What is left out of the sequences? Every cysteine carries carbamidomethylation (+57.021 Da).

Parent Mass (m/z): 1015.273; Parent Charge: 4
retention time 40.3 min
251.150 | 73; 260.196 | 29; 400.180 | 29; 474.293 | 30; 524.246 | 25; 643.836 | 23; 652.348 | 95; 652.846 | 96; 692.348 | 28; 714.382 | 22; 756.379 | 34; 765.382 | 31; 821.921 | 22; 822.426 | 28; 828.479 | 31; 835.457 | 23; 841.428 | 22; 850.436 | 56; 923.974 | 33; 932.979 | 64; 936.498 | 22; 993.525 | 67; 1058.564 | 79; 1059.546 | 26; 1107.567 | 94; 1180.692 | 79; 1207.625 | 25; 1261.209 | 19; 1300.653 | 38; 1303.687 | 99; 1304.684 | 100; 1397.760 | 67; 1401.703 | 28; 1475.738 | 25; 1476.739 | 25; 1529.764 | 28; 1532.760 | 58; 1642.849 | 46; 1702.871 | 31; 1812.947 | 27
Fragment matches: 260.20 is y2 | 474.29 is y4 | 835.46 is y7 | 936.50 is y8 | 993.53 is y9 | 1107.57 is y10 | 1303.69 is y12 | 652.35 is y12^2 | 1475.74 is y14 | 1532.76 is y15 | 1702.87 is y17 | 1300.65 is b12 | 1401.70 is b13 | 1529.76 is b14 | 765.38 is b14^2 | 1642.85 is b15 | 821.92 is b15^2 | 850.44 is b16^2 | 1812.95 is b17 | 643.84 is y12-NH3^2 | 692.35 is b13-H2O^2 | 756.38 is b14-H2O^2 | 841.43 is b16-H2O^2 | 652.85 is y12^2 M+1 | 822.43 is b15^2 M+1 | 1304.68 is y12 M+1 | 1476.74 is y14 M+1
Proposed peptide: SGTLTYEAVHQLTQLGLGQSTAVGIGGDPVNGTDFVDVLK
Est. probability: 90%
Formula: C178H285N47O61 | Share of listed intensity explained: 68% | Cleavages seen: 16 of 39 | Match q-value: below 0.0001 | Taxon: Myxococcus xanthus | Neutral mass: 4057.063 Da

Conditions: Derived from Myxococcus xanthus. Recorded for this sample: material: cells; treatment: biotin 100 µM and cephalexin 35 µg/ml; time: 4 h; medium: 1% CTT liquid medium; extract: streptavidin enrichment of biotinylated proteins, on-bead tryptic digest. Proteins were proteolysed with trypsin. Fragmentation: HCD; instrument: Orbitrap Exploris 480.